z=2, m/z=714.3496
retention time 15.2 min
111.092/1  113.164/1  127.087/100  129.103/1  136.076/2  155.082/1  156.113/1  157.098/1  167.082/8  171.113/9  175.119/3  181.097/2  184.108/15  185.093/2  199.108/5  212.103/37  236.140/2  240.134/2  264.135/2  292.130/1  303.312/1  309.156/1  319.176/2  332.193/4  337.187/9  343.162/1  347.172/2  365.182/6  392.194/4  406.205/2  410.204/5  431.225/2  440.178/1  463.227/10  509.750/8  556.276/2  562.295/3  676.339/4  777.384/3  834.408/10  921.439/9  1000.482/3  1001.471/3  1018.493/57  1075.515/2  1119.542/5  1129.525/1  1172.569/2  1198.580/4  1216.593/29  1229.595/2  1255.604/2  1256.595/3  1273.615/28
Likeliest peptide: [+57.0215]-PGPTPSGTNVGSSGR
Confidence: 0.75
Lower-ranked matches: something else, probability 0.25
Neutral mass: 1426.685 Da
Ion assignments:
ion	m/z
a1	127.087
int(VG-CO)	129.103
b1	155.082
int(VG)	157.098
int(PS-H2O)	167.082
int(PT-CO)	171.113
y1	175.119
int(PT-H2O)	181.097
a2	184.108
int(PS)	185.093
int(PT)	199.108
b2	212.103
b3	309.156
y3	319.176
int(TPSG)	343.162
b4-H2O	392.194
y4	406.205
b4	410.204
y5	463.227
y11++	509.750
int(PSGTNV)	556.276
y6	562.295
y7	676.339
y8	777.384
y9	834.408
y10	921.439
y11-H2O	1000.482
y11-NH3	1001.471
y11	1018.493
y12	1119.542
y13-H2O	1198.580
y13	1216.593
y14-H2O	1255.604
y14-NH3	1256.595
y14	1273.615

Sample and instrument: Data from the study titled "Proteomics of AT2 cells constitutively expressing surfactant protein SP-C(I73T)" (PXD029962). Source species: Mus musculus. Experimental condition: strain: C57BL/6J; material: isolated lung alveolar type 2 cells; genotype: wild type (WT/CreERT). Digested with trypsin. Acquisition: HCD on Q Exactive HF.